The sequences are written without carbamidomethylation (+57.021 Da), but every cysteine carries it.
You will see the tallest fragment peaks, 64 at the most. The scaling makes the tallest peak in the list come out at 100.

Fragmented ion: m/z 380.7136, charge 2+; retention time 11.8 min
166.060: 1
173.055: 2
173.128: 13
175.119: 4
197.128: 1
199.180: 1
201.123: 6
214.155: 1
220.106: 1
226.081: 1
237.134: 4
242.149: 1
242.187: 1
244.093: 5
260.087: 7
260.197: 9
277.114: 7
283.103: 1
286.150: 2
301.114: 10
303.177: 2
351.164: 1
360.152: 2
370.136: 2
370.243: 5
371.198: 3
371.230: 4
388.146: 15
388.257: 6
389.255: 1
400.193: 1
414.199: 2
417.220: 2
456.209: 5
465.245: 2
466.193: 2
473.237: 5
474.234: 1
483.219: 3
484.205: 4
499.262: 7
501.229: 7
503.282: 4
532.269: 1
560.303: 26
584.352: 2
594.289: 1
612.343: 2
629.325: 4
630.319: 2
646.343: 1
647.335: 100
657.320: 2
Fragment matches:
- y2, 260.20
- y3, 388.26
- y4, 503.28
- y5, 560.30
- y6, 647.34
- b2, 201.12
- b5, 501.23
- y2-H2O, 242.19
- y3-H2O, 370.24
- y3-NH3, 371.23
- y6-H2O, 629.33
- b5-H2O, 483.22
- b5-NH3, 484.21
- a2, 173.13
- a5, 473.24
- internal-GD, 173.06
- internal-QL-CO, 214.16
- internal-QL, 242.15
- internal-DQ, 244.09
- internal-SGD, 260.09
- internal-GDQ, 301.11
- internal-SGDQ, 388.15
- internal-GDQL, 414.20
Match: ISGDQLK 99%
Monoisotopic mass: 759.4127 Da; Precursor error: -0.0 ppm; Explained intensity: 78%; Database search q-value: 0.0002; Residues whose order the peaks leave open: L6-K7

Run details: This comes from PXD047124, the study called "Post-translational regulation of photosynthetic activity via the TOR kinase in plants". The specimen is from Nicotiana benthamiana. The sample: material: leaf; treatment: biotin labelling; time: 30 min; extract: streptavidin enrichment of biotinylated proteins. The digest was prepared with trypsin. Instrument: Q Exactive; fragmentation: HCD.